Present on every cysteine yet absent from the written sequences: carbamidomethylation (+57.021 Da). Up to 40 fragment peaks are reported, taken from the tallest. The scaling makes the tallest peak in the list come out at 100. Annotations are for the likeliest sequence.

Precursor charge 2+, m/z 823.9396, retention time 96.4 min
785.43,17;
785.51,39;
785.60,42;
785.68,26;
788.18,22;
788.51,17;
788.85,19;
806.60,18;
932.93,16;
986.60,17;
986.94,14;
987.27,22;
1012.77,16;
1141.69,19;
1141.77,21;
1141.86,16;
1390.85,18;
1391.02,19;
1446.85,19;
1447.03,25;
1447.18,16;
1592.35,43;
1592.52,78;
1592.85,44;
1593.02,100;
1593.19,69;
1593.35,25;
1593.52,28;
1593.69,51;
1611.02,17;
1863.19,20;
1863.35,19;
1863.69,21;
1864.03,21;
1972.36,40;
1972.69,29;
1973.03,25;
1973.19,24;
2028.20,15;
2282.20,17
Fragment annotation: y7+ at 785.60 | y13+ at 1447.03 | y10+ at 1141.77 | y9+ at 1012.77
Likeliest peptide: SITGFENIGLELTPR
Conf.: 45%

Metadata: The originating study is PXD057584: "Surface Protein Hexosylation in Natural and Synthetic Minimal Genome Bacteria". Species in the dataset: Mycoplasmoides genitalium G37 and Mycoplasma mycoides subsp. capri str. GM12. Proteolytic enzyme: trypsin. Instrument: LTQ Orbitrap Velos Pro. Fragment tolerance: 0.5 m/z.